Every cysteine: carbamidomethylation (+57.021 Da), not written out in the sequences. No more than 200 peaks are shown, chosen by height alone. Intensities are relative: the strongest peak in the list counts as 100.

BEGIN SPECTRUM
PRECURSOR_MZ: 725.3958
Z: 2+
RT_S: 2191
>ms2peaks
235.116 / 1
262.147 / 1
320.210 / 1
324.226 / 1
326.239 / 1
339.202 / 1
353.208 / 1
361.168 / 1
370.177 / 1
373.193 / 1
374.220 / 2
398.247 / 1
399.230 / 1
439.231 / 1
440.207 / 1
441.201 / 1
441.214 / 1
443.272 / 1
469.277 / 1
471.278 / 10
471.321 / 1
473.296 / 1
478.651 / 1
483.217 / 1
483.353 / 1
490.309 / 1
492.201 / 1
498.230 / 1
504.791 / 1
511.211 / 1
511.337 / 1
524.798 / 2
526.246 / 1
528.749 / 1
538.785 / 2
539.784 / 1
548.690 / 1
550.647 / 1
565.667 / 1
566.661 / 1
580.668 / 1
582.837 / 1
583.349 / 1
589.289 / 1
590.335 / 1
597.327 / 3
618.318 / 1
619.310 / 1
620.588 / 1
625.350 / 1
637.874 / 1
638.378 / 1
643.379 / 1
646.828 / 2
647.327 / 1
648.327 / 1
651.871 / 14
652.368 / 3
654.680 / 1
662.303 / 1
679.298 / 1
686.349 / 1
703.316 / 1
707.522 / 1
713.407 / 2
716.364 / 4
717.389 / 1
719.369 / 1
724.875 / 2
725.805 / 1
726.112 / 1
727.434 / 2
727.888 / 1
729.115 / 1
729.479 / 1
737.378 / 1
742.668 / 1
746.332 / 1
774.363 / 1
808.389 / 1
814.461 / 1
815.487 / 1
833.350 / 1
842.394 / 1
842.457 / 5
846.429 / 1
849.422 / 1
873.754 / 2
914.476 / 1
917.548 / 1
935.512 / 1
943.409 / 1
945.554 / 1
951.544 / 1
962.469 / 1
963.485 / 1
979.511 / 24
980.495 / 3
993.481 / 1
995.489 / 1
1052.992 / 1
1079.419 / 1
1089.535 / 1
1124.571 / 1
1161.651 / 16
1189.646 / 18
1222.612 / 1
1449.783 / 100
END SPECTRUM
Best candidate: RLQIMAEHPLLE
ID confidence: 99%
Calculated monoisotopic mass: 1448.7810 Da
Precursor error: -2.7 ppm
Cleavages seen: 8 of 11
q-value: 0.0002
Precursor neutral mass: 1448.777 Da
Order not fixed by the main ion series: R1-Q3, M5-A6
Assignments: 1449.783 (parent) | 979.511 (b_8) | 1189.646 (b_10) | 1161.651 (a_10) | 651.871 (b_11 2+) | 471.278 (y_4) | 842.457 (b_7) | 652.368 (b_11 2+ M+1) | 538.785 (b_9 2+) | 713.407 (b_6) | 374.220 (y_3) | 398.247 (b_3) | 737.378 (y_6) | 962.469 (b_8-NH3) | 511.337 (b_4) | 324.226 (int PLL) | 719.369 (y_6-H2O) | 590.335 (y_5-H2O) | 814.461 (a_7) | 625.350 (b_5-NH3)

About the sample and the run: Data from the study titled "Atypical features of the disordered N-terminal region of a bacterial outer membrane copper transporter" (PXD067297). Organism: Caulobacter vibrioides NA1000. Proteolysis: trypsin. Instrument: timsTOF Pro.